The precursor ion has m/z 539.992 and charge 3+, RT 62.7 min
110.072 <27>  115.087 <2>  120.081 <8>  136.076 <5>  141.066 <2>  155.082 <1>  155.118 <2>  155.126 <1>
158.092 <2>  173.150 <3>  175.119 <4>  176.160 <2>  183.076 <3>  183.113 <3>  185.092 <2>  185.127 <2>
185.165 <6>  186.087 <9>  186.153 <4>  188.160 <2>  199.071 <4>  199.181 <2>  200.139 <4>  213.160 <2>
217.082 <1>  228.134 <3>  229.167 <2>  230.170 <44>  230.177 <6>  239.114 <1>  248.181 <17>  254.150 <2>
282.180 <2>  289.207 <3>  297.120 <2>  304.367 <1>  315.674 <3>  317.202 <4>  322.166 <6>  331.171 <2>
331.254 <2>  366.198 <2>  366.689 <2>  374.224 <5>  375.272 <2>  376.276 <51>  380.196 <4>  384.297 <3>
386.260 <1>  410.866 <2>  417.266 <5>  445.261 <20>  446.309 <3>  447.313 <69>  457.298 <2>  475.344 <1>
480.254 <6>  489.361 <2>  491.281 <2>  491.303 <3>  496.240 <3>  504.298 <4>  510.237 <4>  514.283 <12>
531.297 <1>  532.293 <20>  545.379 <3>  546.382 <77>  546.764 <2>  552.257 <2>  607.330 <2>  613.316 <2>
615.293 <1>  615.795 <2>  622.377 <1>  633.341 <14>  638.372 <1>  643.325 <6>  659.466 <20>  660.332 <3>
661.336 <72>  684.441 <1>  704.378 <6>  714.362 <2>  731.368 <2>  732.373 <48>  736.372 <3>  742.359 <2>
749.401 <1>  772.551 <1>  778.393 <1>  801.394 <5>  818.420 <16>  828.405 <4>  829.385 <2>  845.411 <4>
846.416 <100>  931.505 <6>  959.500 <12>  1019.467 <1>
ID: [TMT6plex]-SGASEANLIVAK[TMT6plex], probability 99%
Calculated mass: 1616.9503 Da
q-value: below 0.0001
Source protein: Proliferation marker protein Ki-67 (MKI67, P46013)
Protein positions: 648-659
Precursor neutral mass: 1616.954 Da
Annotated peaks: 158.092 (internal-AN-CO); 185.165 (internal-IV-CO); 186.087 (internal-AN); 199.071 (internal-SE-H2O); 200.139 (internal-NL-CO); 213.160 (internal-IV); 217.082 (internal-SE); 228.134 (internal-NL); 230.170 (cleaved tag); 289.207 (a1); 317.202 (b1); 374.224 (b2); 376.276 (y1); 417.266 (a3); 445.261 (b3); 447.313 (y2); 504.298 (a4); 514.283 (b4-H2O); 532.293 (b4); 546.382 (y3); 633.341 (a5); 643.325 (b5-H2O); 659.466 (y4); 661.336 (b5); 704.378 (a6); 714.362 (b6-H2O); 732.373 (b6); 772.551 (y5); 818.420 (a7); 828.405 (b7-H2O); 829.385 (b7-NH3); 846.416 (b7); 931.505 (a8); 959.500 (b8)

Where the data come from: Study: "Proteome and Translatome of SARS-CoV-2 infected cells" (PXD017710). Source organism: Homo sapiens. Experimental condition: run type: fraction series; material: cells; fraction: 4. The digesting enzyme was trypsin. The spectra come from Q Exactive HF, and fragmentation was by HCD.